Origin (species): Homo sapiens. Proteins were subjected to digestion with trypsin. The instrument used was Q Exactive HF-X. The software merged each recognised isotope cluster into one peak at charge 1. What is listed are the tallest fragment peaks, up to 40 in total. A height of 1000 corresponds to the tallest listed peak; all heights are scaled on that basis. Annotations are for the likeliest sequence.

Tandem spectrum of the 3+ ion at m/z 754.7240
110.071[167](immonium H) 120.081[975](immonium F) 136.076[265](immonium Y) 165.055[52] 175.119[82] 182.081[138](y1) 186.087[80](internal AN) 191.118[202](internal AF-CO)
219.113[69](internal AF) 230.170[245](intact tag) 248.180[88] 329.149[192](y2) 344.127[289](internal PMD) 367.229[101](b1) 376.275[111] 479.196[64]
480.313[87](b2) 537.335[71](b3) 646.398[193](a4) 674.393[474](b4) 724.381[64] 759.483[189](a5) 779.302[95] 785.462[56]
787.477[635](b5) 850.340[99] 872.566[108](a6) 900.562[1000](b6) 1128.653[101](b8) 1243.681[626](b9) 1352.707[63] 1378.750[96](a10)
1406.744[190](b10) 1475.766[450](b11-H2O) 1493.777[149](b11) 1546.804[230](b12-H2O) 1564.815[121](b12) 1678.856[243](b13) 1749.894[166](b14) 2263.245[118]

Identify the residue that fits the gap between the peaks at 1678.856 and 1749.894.
Observed difference: 71.038. Matching residue: alanine (A). Residue mass: 71.037.

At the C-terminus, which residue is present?
Tyrosine (Y).

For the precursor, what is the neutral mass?
2261.150 Da [(m/z − 1.00728) × 3].

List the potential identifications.
[TMT6plex]-HIGHLLPMDYSANAIAFY
Certainty: 0.99

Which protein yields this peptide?
N-acetyl-D-glucosamine kinase (NAGK, Q9UJ70), residues 322 to 339.

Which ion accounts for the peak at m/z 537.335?
You are looking at b3 at m/z 537.335, which corresponds to the first 3 residues (HIG), charge 1+.